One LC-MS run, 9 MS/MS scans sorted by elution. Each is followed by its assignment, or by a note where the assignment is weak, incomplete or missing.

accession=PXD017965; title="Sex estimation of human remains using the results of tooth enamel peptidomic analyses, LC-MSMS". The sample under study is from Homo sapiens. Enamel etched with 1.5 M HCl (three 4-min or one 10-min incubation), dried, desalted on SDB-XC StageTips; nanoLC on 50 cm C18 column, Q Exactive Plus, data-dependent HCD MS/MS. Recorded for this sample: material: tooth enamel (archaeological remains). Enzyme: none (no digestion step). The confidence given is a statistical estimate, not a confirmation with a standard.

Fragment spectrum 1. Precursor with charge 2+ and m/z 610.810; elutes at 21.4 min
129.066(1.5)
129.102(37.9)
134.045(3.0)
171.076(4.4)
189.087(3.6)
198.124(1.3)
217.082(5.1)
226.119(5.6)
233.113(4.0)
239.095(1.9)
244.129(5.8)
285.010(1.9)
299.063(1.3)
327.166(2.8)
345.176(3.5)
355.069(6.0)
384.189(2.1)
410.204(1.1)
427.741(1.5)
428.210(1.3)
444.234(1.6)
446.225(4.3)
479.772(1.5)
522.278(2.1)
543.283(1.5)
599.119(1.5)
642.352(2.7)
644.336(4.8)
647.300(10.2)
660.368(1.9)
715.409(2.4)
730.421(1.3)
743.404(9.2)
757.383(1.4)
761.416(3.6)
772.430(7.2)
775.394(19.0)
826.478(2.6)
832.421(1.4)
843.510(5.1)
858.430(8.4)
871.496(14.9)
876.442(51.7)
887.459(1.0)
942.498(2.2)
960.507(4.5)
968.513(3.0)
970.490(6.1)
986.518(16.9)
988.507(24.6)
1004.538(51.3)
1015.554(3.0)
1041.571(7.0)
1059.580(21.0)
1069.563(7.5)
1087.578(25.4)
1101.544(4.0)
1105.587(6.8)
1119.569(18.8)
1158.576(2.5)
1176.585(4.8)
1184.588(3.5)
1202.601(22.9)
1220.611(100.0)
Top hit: TDKTKREEVD
Chance of being right: 99%
Could also be: none in contention
Modified residues: none | Formula: C49H85N15O21 | Share of listed intensity explained: 68% | Protein's organism: Homo sapiens | Measured neutral mass: 1219.605 Da
Peak labels:
y1: 134.045
a2: 189.087
b2: 217.082
y2: 233.113
internal DK: 244.129
b3-H2O: 327.166
b3: 345.176
b4-H2O: 428.210
b4: 446.225
y5: 647.300
b6: 730.421
y6-H2O: 757.383
y6: 775.394
y7-H2O: 858.430
y7: 876.442
a8: 960.507
b8-H2O: 970.490
y8-H2O: 986.518
b8: 988.507
y8: 1004.538
a9: 1059.580
b9-H2O: 1069.563
b9: 1087.578
y9-H2O: 1101.544
y9: 1119.569
precursor: 1220.611

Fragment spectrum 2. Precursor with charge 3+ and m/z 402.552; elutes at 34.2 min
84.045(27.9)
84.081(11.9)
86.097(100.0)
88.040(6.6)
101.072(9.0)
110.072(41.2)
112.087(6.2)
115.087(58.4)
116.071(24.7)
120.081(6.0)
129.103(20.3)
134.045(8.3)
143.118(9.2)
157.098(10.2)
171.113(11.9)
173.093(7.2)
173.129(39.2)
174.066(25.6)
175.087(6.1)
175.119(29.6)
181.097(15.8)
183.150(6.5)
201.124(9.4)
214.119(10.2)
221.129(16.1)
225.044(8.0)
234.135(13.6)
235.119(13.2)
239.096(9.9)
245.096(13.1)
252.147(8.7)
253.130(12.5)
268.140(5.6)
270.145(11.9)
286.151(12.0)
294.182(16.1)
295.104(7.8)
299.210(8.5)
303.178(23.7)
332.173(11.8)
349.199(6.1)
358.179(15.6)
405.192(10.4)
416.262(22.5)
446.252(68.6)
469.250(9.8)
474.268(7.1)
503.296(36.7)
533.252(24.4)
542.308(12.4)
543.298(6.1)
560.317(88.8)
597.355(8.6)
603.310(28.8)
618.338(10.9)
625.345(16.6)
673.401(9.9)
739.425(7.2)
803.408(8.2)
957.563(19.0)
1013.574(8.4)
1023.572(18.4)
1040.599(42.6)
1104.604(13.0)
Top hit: TM[Oxidation]RQLGSLQR
Chance of being right: 99%
Could also be: none in contention
Modified residues: oxidation on M2 | Formula: C48H88N18O16S | Share of listed intensity explained: 42% | Protein's organism: Homo sapiens | Measured neutral mass: 1204.634 Da
Peak labels:
immonium Q-NH3: 84.045
immonium L/I: 86.097
immonium Q: 101.072
immonium R-NH3: 112.087
y1: 175.119
y2-NH3: 286.151
y2: 303.178
b3: 405.192
y3: 416.262
b4-CH4SO: 469.250
y4: 503.296
b4: 533.252
y5-H2O: 542.308
y5: 560.317
y6: 673.401
y8: 957.563
y9-CH4SO: 1040.599
y9: 1104.604

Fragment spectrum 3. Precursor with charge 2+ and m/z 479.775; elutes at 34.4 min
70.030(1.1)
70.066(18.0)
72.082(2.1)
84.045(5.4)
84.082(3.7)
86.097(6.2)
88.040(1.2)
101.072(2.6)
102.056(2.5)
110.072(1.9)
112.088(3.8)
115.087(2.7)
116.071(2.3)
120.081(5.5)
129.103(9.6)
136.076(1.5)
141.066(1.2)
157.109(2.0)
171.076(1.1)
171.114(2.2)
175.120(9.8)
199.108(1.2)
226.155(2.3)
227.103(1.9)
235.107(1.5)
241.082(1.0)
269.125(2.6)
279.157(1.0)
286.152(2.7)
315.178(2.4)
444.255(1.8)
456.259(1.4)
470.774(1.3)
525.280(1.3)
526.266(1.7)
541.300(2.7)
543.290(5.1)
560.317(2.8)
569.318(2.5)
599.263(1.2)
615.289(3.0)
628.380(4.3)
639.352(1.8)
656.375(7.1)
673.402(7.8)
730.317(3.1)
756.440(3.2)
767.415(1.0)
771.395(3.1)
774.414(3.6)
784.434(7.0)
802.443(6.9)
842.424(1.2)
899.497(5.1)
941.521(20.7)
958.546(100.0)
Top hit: ERLGSLQR
Chance of being right: 85%
Could also be: REAVSQLR (10%)
The fragments do not clearly separate these candidates.
Modified residues: none | Formula: C39H71N15O13 | Share of listed intensity explained: 60% | Protein's organism: Homo sapiens | Measured neutral mass: 957.535 Da
Peak labels for the leading candidate:
immonium E-H2O: 84.045
immonium L/I: 86.097
immonium Q: 101.072
a1: 102.056
immonium R-NH3: 112.088
y1-H2O: 157.109
y1: 175.120
b2-NH3: 269.125
b2: 286.152
b4: 456.259
precursor-H2O^2+: 470.774
b5-H2O: 525.280
b5-NH3: 526.266
b5: 543.290
y5: 560.317
a6: 628.380
b6-NH3: 639.352
b6: 656.375
y6: 673.402
a7: 756.440
b7-NH3: 767.415
b7: 784.434
precursor: 958.546

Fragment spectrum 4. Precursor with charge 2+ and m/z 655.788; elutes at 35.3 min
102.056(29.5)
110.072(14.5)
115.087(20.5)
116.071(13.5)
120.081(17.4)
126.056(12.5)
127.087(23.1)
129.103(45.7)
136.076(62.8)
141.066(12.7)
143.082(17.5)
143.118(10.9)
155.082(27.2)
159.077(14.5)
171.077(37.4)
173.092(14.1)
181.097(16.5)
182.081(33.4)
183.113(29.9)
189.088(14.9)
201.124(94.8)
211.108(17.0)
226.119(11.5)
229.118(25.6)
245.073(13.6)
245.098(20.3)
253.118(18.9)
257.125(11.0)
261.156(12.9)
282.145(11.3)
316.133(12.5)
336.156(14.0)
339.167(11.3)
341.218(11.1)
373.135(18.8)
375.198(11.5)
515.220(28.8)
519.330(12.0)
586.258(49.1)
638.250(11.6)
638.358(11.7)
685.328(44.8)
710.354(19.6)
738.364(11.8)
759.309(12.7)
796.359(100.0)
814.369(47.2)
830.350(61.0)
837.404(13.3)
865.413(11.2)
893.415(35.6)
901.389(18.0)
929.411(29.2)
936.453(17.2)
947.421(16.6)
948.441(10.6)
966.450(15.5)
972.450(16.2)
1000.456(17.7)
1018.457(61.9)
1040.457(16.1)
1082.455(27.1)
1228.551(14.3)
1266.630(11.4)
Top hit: EVAGGREDPM[Oxidation]AY
Chance of being right: 90%
Could also be: none in contention
Modified residues: oxidation on M10 | Formula: C54H83N15O21S | Share of listed intensity explained: 41% | Protein's organism: Homo sapiens | Measured neutral mass: 1309.561 Da
Peak labels:
a1: 102.056
immonium Y: 136.076
y1: 182.081
a2: 201.124
b2-H2O: 211.108
b2: 229.118
y2: 253.118
b3-H2O: 282.145
internal PM[Oxidation]A: 316.133
y3-CH4SO: 336.156
b4-H2O: 339.167
b8-H2O: 796.359
b8: 814.369
b9-H2O: 893.415
y9-CH4SO: 947.421
y10-CH4SO: 1018.457
y10: 1082.455

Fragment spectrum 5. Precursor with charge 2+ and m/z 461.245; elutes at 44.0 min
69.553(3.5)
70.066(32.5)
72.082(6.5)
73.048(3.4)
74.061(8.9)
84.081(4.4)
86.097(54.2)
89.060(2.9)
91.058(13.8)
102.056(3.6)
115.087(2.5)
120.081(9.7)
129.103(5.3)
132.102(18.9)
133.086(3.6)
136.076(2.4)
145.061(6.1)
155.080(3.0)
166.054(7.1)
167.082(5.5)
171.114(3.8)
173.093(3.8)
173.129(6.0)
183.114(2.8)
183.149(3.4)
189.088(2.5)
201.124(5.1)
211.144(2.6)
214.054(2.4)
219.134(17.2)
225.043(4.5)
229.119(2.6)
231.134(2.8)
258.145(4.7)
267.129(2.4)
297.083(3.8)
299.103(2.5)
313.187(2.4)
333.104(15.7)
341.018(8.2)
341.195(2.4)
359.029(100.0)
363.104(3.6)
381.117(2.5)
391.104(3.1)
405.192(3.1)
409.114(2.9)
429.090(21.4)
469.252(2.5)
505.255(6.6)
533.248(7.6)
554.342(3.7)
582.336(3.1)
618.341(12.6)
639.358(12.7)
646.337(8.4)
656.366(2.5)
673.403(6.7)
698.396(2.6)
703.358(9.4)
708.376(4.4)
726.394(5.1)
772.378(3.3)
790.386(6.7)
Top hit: TM[Oxidation]RQLGSL
Chance of being right: 99%
Could also be: none in contention
Modified residues: oxidation on M2 | Formula: C37H68N12O13S | Share of listed intensity explained: 38% | Protein's organism: Homo sapiens | Measured neutral mass: 920.475 Da
Peak labels:
a1: 74.061
immonium L/I: 86.097
y1: 132.102
y2-H2O: 201.124
y2: 219.134
y3-H2O: 258.145
b4^2+: 267.129
b3-CH4SO: 341.195
b3: 405.192
b4-CH4SO: 469.252
a4: 505.255
b4: 533.248
b5-CH4SO: 582.336
a5: 618.341
b6-CH4SO: 639.358
b5: 646.337
y6: 673.403
b6: 703.358
b7-CH4SO: 726.394
b7-H2O: 772.378
b7: 790.386

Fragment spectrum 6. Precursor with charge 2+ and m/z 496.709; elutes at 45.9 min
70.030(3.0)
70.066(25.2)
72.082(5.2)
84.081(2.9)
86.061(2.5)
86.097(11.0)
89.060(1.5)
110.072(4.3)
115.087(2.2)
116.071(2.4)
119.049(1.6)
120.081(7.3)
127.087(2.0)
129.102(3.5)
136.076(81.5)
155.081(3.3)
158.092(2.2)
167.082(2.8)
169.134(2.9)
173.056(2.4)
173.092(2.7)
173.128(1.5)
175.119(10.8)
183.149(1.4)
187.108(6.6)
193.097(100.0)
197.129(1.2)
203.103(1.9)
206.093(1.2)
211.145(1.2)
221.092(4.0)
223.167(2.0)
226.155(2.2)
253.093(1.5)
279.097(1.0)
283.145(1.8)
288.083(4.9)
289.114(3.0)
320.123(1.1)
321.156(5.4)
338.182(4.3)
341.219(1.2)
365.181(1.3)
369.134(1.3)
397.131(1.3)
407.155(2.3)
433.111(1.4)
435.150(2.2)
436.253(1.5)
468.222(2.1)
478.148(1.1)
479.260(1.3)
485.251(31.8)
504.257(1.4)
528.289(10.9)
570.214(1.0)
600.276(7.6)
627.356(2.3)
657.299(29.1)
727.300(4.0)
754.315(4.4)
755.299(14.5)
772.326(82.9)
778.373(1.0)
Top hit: GYDGDFYR
Chance of being right: 98%
Could also be: none in contention
Modified residues: none | Formula: C45H57N11O15 | Share of listed intensity explained: 74% | Protein's organism: Homo sapiens | Measured neutral mass: 991.403 Da
Peak labels:
immonium F: 120.081
immonium Y: 136.076
y1-NH3: 158.092
internal DG: 173.056
y1: 175.119
a2: 193.097
b2: 221.092
internal YD: 279.097
internal DGD: 288.083
internal GDF: 320.123
y2-NH3: 321.156
y2: 338.182
internal DGDF: 435.150
y3-NH3: 468.222
y3: 485.251
y4: 600.276
y5: 657.299
y6-H2O: 754.315
y6-NH3: 755.299
y6: 772.326

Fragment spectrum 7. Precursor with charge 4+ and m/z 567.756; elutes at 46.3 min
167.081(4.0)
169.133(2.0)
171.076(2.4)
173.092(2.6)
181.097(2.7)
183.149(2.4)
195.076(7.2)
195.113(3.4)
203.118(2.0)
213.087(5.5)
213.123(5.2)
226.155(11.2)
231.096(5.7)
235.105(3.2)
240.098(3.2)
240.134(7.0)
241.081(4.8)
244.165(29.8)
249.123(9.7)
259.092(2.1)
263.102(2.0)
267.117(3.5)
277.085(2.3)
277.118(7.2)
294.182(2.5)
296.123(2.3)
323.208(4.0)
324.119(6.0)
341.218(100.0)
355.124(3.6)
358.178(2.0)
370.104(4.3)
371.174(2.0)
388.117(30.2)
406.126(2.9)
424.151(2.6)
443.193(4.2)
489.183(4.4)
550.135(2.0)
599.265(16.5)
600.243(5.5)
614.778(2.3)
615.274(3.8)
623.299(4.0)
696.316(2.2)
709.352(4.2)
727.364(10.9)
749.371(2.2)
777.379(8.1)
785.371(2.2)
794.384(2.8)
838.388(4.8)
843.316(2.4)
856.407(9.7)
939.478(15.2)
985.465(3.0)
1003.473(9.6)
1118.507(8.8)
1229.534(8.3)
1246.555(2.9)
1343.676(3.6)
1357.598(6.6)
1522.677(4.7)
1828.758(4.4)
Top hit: EEM[Oxidation]FEQDFEKPKEEDPPK
Chance of being right: 90%
Could also be: none in contention
Modified residues: oxidation on M3 | Formula: C99H146N22O37S | Share of listed intensity explained: 59% | Protein's organism: Homo sapiens | Measured neutral mass: 2266.995 Da
Peak labels:
internal PP: 195.113
internal DP: 213.087
y2-H2O: 226.155
a2: 231.096
internal DF-CO: 235.105
b2-H2O: 241.081
y2: 244.165
internal FE-CO: 249.123
b2: 259.092
internal DF: 263.102
internal EM[Oxidation]: 277.085
internal FE: 277.118
y3-H2O: 323.208
y3: 341.218
b3-H2O: 388.117
b3: 406.126
internal EM[Oxidation]F: 424.151
internal PKEED: 599.265
y6-H2O: 696.316
y13-NH3^2+: 785.371
y8: 939.478
y11: 1343.676

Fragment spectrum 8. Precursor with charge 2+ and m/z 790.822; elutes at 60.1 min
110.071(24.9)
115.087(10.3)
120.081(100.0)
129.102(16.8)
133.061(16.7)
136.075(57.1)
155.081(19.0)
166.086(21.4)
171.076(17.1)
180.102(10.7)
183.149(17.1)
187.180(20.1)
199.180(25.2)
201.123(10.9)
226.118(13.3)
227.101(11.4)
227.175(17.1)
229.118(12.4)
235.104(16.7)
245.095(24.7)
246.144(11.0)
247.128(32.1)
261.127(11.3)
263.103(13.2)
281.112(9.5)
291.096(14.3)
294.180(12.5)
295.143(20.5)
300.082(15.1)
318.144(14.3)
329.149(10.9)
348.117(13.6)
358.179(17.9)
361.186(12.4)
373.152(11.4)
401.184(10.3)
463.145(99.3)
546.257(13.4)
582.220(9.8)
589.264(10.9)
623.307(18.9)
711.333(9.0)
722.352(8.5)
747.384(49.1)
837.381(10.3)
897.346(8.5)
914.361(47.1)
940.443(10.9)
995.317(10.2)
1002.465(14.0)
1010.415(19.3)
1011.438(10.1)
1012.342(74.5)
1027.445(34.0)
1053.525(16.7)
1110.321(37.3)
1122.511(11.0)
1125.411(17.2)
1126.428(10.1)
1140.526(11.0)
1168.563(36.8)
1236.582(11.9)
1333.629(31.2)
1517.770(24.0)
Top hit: no reliable match
Measured neutral mass: 1579.629 Da

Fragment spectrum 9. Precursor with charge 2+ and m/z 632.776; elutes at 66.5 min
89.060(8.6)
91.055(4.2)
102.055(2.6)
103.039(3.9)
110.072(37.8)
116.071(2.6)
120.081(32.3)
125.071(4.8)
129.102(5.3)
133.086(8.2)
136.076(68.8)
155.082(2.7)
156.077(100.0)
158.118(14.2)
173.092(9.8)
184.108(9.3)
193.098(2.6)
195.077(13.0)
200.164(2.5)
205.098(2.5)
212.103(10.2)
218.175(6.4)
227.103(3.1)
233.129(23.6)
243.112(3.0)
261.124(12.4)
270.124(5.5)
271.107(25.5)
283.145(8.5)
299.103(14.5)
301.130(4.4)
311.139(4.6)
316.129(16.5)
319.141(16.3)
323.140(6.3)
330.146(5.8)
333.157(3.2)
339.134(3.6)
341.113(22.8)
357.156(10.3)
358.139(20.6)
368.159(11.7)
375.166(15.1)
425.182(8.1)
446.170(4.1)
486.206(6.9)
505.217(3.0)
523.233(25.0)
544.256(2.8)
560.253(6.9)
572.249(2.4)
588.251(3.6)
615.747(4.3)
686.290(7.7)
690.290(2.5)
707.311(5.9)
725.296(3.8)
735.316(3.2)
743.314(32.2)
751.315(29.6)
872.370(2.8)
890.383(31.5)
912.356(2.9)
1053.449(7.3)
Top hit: NPYFGYFGYH
Chance of being right: 99%
Could also be: none in contention
Modified residues: none | Formula: C64H73N13O15 | Share of listed intensity explained: 67% | Protein's organism: Homo sapiens | Measured neutral mass: 1263.537 Da
Peak labels:
immonium H: 110.072
immonium F: 120.081
immonium Y: 136.076
y1: 156.077
a2: 184.108
b2-NH3: 195.077
internal FG: 205.098
b2: 212.103
internal PY-CO: 233.129
internal PY: 261.124
internal YF-CO: 283.145
y2-H2O: 301.130
internal YF: 311.139
y2: 319.141
b3-H2O: 357.156
b3-NH3: 358.139
internal YFG: 368.159
b3: 375.166
internal GYFG: 425.182
y4-H2O: 505.217
y4: 523.233
y5: 686.290
b6-NH3: 725.296
y6: 743.314
b7-NH3: 872.370
y7: 890.383
y8: 1053.449